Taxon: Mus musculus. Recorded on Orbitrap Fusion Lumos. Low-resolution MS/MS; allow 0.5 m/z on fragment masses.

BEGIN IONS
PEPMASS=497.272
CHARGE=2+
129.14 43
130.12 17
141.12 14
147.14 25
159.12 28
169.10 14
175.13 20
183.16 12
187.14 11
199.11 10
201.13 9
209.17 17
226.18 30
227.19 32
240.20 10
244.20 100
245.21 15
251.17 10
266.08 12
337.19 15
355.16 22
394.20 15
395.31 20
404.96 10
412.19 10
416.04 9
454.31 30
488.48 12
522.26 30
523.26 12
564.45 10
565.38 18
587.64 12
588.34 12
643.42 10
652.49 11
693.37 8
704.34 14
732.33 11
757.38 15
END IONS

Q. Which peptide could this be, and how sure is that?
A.
1) KILVS(ph)EPK (confidence 95%)

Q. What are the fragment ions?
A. y(2) = 244.20, y(1)-H2O = 129.14, y(2)-H2O = 226.18, b(4) = 454.31, y(1) = 147.14, b(3) or y(3)-H2O = 355.16, b(3)-H2O = 337.19, p-H2O^2+ = 488.48, b(6)-H3PO4 = 652.49, b(6)-H2O = 732.33

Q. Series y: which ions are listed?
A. y1 and y2.